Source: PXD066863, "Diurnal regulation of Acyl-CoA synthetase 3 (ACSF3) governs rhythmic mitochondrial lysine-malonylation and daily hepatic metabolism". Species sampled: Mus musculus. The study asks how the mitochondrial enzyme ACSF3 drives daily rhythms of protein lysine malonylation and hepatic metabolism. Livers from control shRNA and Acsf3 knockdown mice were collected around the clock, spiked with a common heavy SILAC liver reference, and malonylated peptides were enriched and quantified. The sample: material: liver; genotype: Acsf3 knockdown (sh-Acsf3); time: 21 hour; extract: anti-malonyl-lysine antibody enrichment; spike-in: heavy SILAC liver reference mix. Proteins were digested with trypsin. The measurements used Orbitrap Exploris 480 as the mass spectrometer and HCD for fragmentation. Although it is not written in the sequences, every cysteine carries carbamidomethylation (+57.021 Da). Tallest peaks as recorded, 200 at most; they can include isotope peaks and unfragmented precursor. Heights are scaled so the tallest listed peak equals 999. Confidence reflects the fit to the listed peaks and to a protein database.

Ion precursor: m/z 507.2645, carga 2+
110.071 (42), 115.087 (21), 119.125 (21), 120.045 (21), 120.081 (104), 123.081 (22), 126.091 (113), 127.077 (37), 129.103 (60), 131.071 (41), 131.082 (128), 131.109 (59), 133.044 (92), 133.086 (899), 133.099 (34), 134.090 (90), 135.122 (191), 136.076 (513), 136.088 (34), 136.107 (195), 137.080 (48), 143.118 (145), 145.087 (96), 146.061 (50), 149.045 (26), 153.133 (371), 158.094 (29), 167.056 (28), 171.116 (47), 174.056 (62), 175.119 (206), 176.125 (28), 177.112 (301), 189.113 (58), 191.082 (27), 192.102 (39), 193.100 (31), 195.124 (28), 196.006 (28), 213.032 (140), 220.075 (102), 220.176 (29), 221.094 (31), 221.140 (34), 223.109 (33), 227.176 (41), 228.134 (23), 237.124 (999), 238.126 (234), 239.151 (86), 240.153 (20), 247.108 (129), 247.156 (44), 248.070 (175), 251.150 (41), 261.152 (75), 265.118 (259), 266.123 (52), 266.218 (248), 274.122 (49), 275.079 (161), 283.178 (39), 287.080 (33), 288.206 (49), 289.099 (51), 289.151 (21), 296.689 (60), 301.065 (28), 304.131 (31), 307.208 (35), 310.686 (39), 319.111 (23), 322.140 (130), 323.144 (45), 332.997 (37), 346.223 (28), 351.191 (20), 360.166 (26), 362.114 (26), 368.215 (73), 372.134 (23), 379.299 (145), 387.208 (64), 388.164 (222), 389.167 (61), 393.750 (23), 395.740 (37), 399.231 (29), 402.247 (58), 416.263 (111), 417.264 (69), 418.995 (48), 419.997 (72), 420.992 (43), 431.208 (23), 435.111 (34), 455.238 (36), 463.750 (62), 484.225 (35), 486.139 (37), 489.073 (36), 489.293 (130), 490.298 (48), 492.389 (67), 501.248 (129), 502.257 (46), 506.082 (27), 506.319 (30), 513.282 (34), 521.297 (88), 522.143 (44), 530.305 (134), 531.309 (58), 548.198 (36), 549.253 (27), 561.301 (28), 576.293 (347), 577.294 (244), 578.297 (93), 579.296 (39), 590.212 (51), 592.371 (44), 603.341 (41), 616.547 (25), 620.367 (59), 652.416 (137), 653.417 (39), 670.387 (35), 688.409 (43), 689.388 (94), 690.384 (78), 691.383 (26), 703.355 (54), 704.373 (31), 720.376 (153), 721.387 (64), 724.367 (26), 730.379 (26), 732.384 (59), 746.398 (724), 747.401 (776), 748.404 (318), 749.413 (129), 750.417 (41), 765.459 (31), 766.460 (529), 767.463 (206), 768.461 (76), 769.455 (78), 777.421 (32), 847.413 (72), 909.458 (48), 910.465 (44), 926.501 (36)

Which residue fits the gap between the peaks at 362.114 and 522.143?
Taking the difference yields 160.029, in agreement with cysteine (C) with carbamidomethylation, residue mass 160.031.

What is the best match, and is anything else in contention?
SCNCLLLK[Label:13C(6)], probability 99%

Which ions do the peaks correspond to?
- y1, 153.133
- y2, 266.218
- y3, 379.299
- y4, 492.389
- y5, 652.416
- y6, 766.460
- y7, 926.501
- y7(2+), 463.750
- b2, 248.070
- b3, 362.114
- b4, 522.143
- y1-H2O, 135.122
- y1-NH3, 136.107
- y7-NH3, 909.458
- y7-NH3(2+), 455.238
- a2, 220.075
- immonium C(cam), 133.044
- y5 M+1, 653.417
- y6 M+1, 767.463
- y6 M+2, 768.461
- y7-NH3 M+1, 910.465

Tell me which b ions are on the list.
b2, b3 and b4.

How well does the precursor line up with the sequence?
The computed m/z is 507.2643; the error is therefore +0.3 ppm.

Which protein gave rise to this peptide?
Alpha-enolase (Eno1, P17182), residues 336 to 343.

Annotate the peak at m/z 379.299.
The identity of the m/z 379.299 peak is y3: the last 3 residues (LLK), charge 1+.